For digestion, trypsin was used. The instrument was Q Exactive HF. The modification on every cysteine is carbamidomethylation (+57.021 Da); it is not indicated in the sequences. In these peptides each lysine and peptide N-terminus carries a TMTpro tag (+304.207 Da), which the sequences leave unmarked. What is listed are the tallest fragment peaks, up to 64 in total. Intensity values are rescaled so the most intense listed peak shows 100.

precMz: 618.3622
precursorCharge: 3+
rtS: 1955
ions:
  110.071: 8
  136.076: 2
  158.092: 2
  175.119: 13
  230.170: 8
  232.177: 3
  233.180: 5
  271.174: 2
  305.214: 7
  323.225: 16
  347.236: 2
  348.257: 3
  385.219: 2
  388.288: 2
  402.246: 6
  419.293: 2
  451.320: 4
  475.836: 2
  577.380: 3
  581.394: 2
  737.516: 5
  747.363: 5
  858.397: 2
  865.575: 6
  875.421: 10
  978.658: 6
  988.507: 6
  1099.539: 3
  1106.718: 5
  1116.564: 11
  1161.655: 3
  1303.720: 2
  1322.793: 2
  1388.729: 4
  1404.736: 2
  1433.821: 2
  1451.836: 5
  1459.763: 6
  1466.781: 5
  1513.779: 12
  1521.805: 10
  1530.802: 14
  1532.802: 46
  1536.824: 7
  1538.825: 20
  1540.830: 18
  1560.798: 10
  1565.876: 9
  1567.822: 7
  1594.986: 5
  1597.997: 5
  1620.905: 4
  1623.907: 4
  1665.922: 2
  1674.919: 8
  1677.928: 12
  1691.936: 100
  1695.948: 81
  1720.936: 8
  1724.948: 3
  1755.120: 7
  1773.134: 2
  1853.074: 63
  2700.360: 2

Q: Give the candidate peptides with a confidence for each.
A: KQIQESENIR - 99%

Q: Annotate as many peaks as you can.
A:
175.119  y1
402.246  y3
747.363  y6
875.421  y7
988.507  y8
1116.564  y9
737.516  b1
865.575  b2
978.658  b3
1106.718  b4
1322.793  b6
1451.836  b7
1565.876  b8
158.092  y1-NH3
271.174  y2-NH3
385.219  y3-NH3
858.397  y7-NH3
1099.539  y9-NH3
1433.821  b7-H2O
1853.074  parent
305.214  tag ion